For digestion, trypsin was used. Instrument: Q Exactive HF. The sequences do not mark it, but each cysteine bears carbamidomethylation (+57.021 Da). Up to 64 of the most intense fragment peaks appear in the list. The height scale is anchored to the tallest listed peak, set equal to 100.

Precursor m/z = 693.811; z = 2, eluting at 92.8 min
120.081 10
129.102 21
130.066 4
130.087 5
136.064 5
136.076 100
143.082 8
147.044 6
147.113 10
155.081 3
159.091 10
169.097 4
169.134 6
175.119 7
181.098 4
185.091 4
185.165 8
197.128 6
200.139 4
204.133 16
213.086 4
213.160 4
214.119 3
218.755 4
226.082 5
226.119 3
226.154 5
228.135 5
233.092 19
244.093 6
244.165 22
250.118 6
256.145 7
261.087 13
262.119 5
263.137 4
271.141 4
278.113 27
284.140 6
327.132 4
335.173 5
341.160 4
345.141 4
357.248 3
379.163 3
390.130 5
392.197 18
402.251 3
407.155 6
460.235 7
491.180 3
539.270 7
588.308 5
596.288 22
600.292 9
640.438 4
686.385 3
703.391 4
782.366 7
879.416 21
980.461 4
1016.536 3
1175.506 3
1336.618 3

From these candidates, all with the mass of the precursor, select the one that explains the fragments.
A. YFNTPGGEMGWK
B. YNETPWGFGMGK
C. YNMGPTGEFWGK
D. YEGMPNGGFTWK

(B)

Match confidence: firm
Ions assigned:
147.113 y1+
204.133 y2+
335.173 y3+
392.197 y4+
539.270 y5+
596.288 y6+
782.366 y7+
879.416 y8+
980.461 y9+
278.113 b2+
407.155 b3+
129.102 y1-H2O+
130.087 y1-NH3+
261.087 b2-NH3+
390.130 b3-NH3+
491.180 b4-NH3+
250.118 a2+
379.163 a3+
226.082 internal NE-H2O
244.093 internal NE
256.145 internal PW-CO
262.119 internal GFG
284.140 internal PW
327.132 internal NET-H2O
341.160 internal PWG
345.141 internal NET
120.081 immonium F
136.076 immonium Y
159.091 immonium W
Likely also present: AAAGVNM(+15.99)DLGLLPK (2+, m/z 693.38): b2+ 143.082, b3+ 214.119, y2+ 244.165, b4+ 271.141, y3+ 357.248, y6+ 640.438, y9+ 1016.536